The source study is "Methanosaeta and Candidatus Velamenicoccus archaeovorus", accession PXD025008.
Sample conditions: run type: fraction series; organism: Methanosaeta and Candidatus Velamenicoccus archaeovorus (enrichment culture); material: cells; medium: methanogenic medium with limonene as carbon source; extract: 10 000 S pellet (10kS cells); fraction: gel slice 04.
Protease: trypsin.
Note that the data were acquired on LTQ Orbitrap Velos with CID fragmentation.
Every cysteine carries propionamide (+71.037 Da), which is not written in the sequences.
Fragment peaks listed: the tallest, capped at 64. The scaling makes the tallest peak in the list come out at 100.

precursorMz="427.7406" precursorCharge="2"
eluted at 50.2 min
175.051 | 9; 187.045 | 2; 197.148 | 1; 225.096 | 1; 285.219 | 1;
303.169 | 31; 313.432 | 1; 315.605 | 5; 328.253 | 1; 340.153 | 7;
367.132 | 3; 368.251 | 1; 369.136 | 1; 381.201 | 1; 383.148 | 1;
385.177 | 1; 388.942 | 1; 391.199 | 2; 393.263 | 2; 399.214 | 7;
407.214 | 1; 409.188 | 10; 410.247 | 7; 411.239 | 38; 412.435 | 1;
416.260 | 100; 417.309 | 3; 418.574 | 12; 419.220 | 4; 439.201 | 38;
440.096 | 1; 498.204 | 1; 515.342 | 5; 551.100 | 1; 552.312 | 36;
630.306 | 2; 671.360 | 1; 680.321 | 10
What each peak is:
303.169 → y2
416.260 → y3
515.342 → y4
340.153 → b3
439.201 → b4
552.312 → b5
419.220 → precursor-NH3++
Candidate sequences:
1. [Gln->pyro-Glu]-QLDVLQR	favoured, 65%
2. other	outside chance, 35%
Neutral mass: 853.467 Da